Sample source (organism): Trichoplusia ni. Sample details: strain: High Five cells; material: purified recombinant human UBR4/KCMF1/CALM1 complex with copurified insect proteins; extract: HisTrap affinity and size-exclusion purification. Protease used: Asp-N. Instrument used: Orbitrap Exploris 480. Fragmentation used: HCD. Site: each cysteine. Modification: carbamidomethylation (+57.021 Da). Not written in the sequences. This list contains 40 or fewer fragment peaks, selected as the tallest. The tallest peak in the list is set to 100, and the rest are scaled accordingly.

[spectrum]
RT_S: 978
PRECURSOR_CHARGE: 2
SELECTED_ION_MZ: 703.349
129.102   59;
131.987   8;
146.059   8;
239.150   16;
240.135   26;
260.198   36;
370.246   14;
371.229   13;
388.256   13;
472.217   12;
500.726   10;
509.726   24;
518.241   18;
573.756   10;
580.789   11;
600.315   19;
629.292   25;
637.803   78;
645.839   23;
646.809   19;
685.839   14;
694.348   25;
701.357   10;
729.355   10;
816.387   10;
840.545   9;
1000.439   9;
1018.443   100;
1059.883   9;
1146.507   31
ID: DRAEKESSDQKL
Match confidence: firm, 99%
Mods: none
Matched intensity: 71%
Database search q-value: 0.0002
Peak annotations: 1018.443 = b9 | 637.803 = b11(2+) | 260.198 = y2 | 1146.507 = b10 | 694.348 = precursor-H2O(2+) | 629.292 = b11-NH3(2+) | 509.726 = b9(2+) | 645.839 = y11(2+) | 600.315 = b5 | 370.246 = y3-H2O | 371.229 = y3-NH3 | 388.256 = y3 | 472.217 = b4 | 500.726 = b9-H2O(2+) | 729.355 = b6 | 816.387 = b7 | 701.357 = a6 | 573.756 = b10(2+) | 1000.439 = b9-H2O